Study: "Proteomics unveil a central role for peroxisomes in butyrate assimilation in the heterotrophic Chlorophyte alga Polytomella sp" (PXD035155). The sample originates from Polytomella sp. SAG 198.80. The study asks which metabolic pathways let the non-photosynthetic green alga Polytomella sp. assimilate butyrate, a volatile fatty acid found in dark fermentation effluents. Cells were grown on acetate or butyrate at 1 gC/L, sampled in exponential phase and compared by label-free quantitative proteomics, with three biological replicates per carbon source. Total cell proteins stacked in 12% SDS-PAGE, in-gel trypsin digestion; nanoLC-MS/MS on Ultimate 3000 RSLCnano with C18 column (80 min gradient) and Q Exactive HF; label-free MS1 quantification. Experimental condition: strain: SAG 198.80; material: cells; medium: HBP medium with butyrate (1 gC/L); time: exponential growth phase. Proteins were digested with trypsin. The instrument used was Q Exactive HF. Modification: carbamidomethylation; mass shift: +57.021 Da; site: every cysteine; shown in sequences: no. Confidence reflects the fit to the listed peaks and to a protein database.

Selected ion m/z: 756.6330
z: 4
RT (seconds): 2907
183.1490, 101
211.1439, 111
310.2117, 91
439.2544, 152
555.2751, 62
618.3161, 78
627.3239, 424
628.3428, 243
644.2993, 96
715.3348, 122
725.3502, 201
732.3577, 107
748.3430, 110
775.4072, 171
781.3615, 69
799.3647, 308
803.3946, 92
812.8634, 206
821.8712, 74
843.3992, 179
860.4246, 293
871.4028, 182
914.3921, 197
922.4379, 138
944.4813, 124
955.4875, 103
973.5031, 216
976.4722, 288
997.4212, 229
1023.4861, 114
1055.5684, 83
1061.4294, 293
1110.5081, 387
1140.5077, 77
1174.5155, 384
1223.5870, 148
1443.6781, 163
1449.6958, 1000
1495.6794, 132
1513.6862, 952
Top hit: YAAIAQNAGLVPIVEPEILM(ox)DGDHSIDR
Conf.: very high
Mods: oxidation on M20
Calculated mass: 3022.5070 Da
Mass error: -1.4 ppm
Intensity explained: 81%
Cleavages seen: 15 of 27
Protein: Fructose-bisphosphate aldolase (PPAR00522_LOCUS4779, A0A7S0USX9)
Location: 33-60
Order taken from the database: Y1-Q6, P12-I13, P16-E17, G22-D23, H24-R28
Matched peaks: 183.1490 int(PI-CO) | 211.1439 int(PI) | 310.2117 int(LVP) | 439.2544 int(PIVE) | 618.3161 b6 | 627.3239 y5 | 644.2993 y11²⁺ | 715.3348 b7-NH3 | 732.3577 b7 | 748.3430 y13-H2O²⁺ | 775.4072 a8 | 781.3615 y7-H2O | 799.3647 y7 | 803.3946 b8 | 812.8634 y14-H2O²⁺ | 821.8712 y14²⁺ | 843.3992 b9-NH3 | 860.4246 b9 | 871.4028 y15²⁺ | 914.3921 y8 | 955.4875 b10-H2O | 973.5031 b10 | 976.4722 y17²⁺ | 1061.4294 y9 | 1110.5081 y10-CH4SO | 1174.5155 y10 | 1449.6958 y13-CH4SO | 1495.6794 y13-H2O | 1513.6862 y13